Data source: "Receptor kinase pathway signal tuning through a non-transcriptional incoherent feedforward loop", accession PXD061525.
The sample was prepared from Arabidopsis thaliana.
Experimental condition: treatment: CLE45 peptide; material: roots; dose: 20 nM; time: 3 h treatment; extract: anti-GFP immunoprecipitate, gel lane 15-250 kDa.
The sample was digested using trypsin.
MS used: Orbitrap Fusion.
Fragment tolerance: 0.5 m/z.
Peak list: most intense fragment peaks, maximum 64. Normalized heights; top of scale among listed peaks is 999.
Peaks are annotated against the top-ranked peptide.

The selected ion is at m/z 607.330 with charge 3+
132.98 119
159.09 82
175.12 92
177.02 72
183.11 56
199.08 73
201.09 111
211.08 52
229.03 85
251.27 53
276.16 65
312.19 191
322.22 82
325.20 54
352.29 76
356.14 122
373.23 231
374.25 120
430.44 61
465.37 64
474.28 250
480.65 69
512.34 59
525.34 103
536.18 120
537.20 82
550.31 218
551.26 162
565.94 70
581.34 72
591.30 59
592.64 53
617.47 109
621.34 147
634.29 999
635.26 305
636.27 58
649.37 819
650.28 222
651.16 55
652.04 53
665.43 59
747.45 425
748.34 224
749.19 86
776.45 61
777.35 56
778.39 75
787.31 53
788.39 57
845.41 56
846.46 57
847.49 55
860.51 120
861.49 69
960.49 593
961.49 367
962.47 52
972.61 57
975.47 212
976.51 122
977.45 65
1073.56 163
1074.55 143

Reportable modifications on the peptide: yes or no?
Yes, modified as follows: carbamidomethylation on C12.

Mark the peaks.
y1 +R	175.12
y2 +T	276.16
y3 +P	373.23
y4 +T	474.28
y5 +C(cam)	634.29
y6 +I	747.45
y7 +I	860.51
y8 +D	975.47
b5	550.31
b6 +V	649.37
b6^2	325.20
b9 +PVD	960.49
b10 +I	1073.56
y3-NH3	356.14
a6	621.34
y5 iso1	635.26
b6 iso1	650.28
y6 iso1	748.34
y7 iso1	861.49
b9 iso1	961.49
y8 iso1	976.51

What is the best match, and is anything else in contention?
1) LAIHDVPVDIIC(cam)TPTR (99%)

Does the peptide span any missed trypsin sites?
No missed sites.

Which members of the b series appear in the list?
b5, b6, b9 and b10.

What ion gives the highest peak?
The ion y5 accounts for m/z 634.29: the last 5 residues (CTPTR), charge 1+.